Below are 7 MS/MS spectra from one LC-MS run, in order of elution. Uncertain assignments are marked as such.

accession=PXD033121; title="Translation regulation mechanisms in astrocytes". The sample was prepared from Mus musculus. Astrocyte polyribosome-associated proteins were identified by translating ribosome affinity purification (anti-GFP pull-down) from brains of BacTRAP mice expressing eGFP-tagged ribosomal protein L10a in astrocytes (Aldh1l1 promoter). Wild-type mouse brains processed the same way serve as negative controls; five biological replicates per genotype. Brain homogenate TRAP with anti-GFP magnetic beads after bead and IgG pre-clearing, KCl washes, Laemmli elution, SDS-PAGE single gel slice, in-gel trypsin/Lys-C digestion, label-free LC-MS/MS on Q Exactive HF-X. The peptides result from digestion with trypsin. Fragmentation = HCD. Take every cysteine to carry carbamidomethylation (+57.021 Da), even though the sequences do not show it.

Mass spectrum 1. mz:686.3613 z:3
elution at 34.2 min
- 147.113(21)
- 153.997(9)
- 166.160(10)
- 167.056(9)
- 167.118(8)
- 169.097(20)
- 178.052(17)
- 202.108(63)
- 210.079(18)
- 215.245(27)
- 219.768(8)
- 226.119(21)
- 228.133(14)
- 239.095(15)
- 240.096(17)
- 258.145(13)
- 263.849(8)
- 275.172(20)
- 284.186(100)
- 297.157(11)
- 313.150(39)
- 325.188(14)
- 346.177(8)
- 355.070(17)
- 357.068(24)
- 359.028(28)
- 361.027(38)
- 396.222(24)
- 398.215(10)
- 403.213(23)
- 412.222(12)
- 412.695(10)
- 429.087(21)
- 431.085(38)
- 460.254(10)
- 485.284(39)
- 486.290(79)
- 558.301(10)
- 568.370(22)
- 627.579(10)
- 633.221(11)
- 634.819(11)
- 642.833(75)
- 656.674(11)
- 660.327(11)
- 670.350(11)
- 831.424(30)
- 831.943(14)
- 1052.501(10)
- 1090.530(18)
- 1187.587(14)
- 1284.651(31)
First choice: APQVYTIPPPKEQM(+15.99)AKDK
How sure: 35%
Peak identities: y(11)++ = 642.833, y(11) = 1284.651, y(14)++ = 831.424, b(4) = 396.222, y(1) = 147.113, b(2) = 169.097, y(9) = 1090.530, y(10) = 1187.587, internal PQV = 325.188, b(6) = 660.327, b(3) = 297.157

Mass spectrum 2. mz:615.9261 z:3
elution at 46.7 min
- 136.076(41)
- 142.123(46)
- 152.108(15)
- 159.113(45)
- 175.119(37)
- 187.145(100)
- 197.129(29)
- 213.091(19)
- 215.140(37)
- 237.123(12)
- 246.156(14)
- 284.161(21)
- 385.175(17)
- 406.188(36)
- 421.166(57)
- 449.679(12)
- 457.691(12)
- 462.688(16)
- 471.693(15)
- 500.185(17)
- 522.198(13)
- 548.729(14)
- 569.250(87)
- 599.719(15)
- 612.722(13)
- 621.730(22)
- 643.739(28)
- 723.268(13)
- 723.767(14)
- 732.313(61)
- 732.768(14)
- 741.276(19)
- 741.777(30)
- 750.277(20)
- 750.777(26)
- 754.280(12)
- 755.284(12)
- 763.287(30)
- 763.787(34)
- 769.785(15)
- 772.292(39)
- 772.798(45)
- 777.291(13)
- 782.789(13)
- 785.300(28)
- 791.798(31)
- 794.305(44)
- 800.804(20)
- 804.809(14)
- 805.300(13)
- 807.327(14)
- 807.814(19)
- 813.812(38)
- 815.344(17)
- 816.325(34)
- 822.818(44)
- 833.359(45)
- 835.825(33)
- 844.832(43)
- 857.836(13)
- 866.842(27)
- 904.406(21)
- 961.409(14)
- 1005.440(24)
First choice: ITSVDTADTATYYCAR and a calcium ion in place of two protons (+37.947 Da), position not fixed by the fragments
How sure: 90%
Organism: Mus musculus
Peak identities: a(2) = 187.145, y(4) = 569.250, y(5) = 732.313, y(6) = 833.359, y(13)++ = 772.798, immonium Y = 136.076, b(2) = 215.140, y(1) = 175.119, y(3) = 406.188, y(14)++ = 816.325, y(13)-H2O++ = 763.787, b(2)-H2O = 197.129, y(15)++ = 866.842, y(8) = 1005.440, b(3)-H2O = 284.161, y(7) = 904.406, y(14)-NH3++ = 807.814, y(6)-H2O = 815.344, y(2) = 246.156, y(14)-H2O++ = 807.327, y(12)++ M+1 = 723.767, y(15)-H2O++ = 857.836, y(12)++ = 723.268

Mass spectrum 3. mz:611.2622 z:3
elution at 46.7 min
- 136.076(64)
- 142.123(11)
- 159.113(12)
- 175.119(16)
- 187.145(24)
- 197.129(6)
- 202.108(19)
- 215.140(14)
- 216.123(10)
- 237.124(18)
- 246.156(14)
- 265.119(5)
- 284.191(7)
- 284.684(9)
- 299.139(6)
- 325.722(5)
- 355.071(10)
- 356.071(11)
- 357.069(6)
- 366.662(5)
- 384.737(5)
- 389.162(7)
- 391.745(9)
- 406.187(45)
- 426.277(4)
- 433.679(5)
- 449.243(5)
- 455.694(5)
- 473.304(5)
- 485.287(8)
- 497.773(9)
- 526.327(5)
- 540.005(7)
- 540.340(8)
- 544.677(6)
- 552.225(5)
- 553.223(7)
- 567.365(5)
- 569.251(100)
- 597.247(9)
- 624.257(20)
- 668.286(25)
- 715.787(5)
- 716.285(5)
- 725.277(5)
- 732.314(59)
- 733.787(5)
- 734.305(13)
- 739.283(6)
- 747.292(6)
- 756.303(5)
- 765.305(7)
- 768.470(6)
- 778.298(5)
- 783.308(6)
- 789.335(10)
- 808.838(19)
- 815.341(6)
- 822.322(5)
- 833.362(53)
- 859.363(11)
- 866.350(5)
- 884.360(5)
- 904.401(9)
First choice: ITSVDTADTATYYCAR, carrying an aluminium ion in place of three protons (+23.958 Da) at an undetermined site
How sure: 90%
Organism: Mus musculus
Peak identities: y(4) = 569.251, immonium Y = 136.076, y(5) = 732.314, y(6) = 833.362, y(3) = 406.187, a(2) = 187.145, internal TY-CO = 237.124, y(1) = 175.119, b(2) = 215.140, y(2) = 246.156, y(7) = 904.401, y(3)-NH3 = 389.162, b(2)-H2O = 197.129, y(4)-NH3 = 552.225, y(5)++ = 366.662, internal TY = 265.119

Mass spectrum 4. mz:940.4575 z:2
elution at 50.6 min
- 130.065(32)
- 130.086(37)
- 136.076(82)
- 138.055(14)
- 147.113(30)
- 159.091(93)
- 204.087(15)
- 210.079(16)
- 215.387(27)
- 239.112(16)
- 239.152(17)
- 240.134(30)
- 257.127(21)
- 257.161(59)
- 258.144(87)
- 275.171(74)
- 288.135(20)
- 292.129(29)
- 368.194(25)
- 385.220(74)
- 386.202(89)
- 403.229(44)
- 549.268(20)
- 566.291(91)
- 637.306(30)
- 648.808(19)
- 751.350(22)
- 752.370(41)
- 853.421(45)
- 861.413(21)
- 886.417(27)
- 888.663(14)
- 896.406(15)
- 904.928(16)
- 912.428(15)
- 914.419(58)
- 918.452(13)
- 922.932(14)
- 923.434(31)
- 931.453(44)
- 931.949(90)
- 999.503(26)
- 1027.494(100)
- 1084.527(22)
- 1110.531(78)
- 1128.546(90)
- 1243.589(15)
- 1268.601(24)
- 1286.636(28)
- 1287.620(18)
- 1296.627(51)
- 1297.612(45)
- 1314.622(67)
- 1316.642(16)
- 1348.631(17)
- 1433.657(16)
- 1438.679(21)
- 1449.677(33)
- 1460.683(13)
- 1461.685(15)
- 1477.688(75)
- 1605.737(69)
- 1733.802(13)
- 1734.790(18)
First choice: no confident match

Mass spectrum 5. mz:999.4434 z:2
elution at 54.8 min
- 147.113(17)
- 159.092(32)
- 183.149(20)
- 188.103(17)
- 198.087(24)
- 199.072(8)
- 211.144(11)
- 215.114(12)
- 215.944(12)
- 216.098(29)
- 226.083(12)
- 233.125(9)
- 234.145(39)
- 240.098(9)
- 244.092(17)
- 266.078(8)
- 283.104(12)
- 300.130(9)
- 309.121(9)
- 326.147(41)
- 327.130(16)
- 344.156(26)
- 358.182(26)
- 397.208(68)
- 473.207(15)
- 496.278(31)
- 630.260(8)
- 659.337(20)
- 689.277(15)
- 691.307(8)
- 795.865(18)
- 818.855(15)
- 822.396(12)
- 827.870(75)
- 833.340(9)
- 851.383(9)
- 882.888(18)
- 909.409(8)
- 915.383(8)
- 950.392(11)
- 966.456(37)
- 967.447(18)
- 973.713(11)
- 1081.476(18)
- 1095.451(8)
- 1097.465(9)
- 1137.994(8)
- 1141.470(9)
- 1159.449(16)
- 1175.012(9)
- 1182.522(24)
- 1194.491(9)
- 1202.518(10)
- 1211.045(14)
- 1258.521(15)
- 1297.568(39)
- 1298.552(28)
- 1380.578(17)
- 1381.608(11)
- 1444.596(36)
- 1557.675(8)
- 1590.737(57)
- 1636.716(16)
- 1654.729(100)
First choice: NTQPIM(+31.99)DTDGSYFVYSK
How sure: 75%
Peak identities: y(14) = 1654.729, y(14)++ = 827.870, y(3) = 397.208, b(3)-H2O = 326.147, y(2) = 234.145, y(12) = 1444.596, y(4) = 496.278, b(2) = 216.098, b(3) = 344.156, b(2)-H2O = 198.087, internal PI-CO = 183.149, y(15)-H2O++ = 882.888, y(1) = 147.113, a(2) = 188.103, b(3)-NH3 = 327.130, y(14)-H2O = 1636.716, internal PI = 211.144, y(13) = 1557.675, b(8)-H2O = 915.383, b(2)-NH3 = 199.072

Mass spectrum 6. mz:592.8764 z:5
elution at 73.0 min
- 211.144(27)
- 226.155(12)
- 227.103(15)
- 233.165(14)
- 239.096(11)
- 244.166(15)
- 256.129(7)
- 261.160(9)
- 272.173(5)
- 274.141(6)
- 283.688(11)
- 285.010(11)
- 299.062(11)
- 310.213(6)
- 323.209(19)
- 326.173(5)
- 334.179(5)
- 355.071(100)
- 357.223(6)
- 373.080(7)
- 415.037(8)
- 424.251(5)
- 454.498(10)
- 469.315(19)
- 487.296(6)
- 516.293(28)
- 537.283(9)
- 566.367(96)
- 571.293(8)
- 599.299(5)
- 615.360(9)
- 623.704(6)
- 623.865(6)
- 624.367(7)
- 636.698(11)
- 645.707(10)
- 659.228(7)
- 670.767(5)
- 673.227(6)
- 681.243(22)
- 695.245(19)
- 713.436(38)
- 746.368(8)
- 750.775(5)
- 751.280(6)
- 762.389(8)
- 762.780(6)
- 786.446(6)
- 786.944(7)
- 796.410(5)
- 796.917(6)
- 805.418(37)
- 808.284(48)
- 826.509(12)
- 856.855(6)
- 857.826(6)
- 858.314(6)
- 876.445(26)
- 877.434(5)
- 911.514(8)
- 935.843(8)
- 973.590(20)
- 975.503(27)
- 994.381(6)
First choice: DCGCKPCICTVPEVSSVFIFPPKPK with a calcium ion in place of two protons (+37.947 Da) (unlocalised)
How sure: 40%
Peak identities: y(5) = 566.367, b(13)++ = 808.284, y(6) = 713.436, y(8) = 973.590, y(4) = 469.315, internal PPK = 323.209, b(11)++ = 695.245, y(2) = 244.166, y(2)-H2O = 226.155, b(10)-H2O++ = 636.698, y(5)++ = 283.688, b(10)++ = 645.707, b(16)-H2O++ = 935.843, y(11)++ M+1 = 624.367, internal VSS-H2O = 256.129, y(14)++ M+1 = 786.944, b(14)++ = 857.826, y(14)++ = 786.446, y(6)++ = 357.223, y(11)++ = 623.865, y(8)++ = 487.296, b(17)++ = 994.381, internal VSS = 274.141, internal SVF = 334.179, internal VPE = 326.173

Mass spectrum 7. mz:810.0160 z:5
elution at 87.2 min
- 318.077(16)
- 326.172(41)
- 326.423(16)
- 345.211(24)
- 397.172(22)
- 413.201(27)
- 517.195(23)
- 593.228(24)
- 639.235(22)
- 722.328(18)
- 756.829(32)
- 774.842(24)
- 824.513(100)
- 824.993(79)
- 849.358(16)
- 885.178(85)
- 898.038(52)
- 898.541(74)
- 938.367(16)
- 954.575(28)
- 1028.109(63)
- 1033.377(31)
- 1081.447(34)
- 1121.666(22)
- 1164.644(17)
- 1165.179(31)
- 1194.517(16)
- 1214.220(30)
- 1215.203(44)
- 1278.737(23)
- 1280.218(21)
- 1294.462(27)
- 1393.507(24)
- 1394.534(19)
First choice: (+42.01)-DCGCKPCICTVPEVSSVFIFPPKPKDVLTITLTPK
How sure: 35%
Peak identities: y(15)++ = 824.513, y(24)+++ = 885.178, y(16)++ M+1 = 898.541, y(18)++ = 1028.109, y(16)++ = 898.038, internal VPE = 326.172, b(8) = 1033.377, y(22)++ = 1214.220, y(17)++ = 954.575, internal PEVS = 413.201, b(10) = 1294.462, y(3) = 345.211, y(23)++ = 1278.737, b(8)++ = 517.195, b(10)-NH3++ = 639.235, b(16)-NH3++ = 938.367, b(2) = 318.077